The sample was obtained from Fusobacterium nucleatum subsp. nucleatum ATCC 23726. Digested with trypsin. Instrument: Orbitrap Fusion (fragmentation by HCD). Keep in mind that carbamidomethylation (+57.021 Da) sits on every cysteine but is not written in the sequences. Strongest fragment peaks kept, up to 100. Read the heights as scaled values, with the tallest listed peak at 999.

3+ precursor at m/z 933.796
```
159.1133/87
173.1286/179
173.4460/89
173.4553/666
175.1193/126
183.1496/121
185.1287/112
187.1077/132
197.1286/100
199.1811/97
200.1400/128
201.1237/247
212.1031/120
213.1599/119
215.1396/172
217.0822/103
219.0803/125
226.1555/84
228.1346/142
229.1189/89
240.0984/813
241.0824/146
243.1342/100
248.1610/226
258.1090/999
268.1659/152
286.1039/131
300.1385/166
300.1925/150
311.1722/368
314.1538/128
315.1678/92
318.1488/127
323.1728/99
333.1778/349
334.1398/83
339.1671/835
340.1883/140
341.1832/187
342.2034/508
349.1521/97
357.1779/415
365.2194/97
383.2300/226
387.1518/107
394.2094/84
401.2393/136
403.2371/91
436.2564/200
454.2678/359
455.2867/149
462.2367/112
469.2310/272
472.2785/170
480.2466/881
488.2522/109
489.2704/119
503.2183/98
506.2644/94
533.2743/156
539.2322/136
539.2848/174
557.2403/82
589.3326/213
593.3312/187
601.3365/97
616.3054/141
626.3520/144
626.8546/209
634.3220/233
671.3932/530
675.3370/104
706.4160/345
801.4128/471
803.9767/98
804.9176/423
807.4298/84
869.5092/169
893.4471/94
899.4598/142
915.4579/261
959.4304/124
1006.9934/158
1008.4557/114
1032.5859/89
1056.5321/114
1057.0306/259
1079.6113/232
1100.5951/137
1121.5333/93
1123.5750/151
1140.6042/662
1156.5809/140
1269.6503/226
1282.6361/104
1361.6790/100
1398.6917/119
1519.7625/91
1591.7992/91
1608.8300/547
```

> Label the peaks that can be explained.
248.16  y2
589.33  y5
801.41  y7
915.46  y8
1140.60  y10
1269.65  y11
1398.69  y12
1608.83  y14
804.92  y14^2+
1006.99  y18^2+
1056.53  y19^2+
1156.58  y21^2+
258.11  b2
357.18  b3
1123.58  y10-NH3
1591.80  y14-NH3
240.10  b2-H2O
241.08  b2-NH3
339.17  b3-H2O
557.24  b5-H2O
300.14  internal VMS-H2O
300.19  internal SIV
318.15  internal VMS
340.19  internal PLE
401.24  internal SIVT
469.23  internal PLEE
1057.03  y19^2+ iso1

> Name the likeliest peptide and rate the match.
* EQVMSIVTDSTPLEEPKNPDNNITK [99%]

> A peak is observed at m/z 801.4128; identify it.
What appears at m/z 801.4128 is y7, namely the last 7 residues (PDNNITK), charge 1+.

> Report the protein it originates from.
Tryptophan--tRNA ligase (trpS, D5RCA0), residues 211 to 235.

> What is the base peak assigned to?
The peak at m/z 258.1090 is b2: the first 2 residues (EQ), charge 1+.